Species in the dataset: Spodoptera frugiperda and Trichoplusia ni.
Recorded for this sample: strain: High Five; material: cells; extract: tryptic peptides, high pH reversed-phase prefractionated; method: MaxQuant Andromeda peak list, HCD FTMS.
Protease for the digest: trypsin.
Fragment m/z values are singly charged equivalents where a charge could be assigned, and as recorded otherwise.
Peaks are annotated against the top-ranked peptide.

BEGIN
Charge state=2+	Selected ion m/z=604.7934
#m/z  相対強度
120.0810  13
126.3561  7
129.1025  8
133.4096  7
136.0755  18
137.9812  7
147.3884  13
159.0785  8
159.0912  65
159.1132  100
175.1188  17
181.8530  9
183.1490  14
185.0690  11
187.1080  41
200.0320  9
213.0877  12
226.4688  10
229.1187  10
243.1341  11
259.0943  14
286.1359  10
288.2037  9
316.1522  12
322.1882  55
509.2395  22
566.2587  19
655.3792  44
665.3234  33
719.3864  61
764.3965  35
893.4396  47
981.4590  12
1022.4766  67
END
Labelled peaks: 159.1132 a2, 1022.4766 y8, 322.1882 y2, 893.4396 y7, 187.1080 b2, 764.3965 y6, 665.3234 y5, 566.2587 y4, 175.1188 y1, 259.0943 int. EE, 120.0810 F immonium, 316.1522 b3, 229.1187 int. VE
Ranking:
#1 SVEEVVEDFR (almost certain)
Formula: C52H81N13O20
Theoretical neutral mass: 1207.5721 Da
Explained intensity: 56%
Cleavages seen: 7 of 9
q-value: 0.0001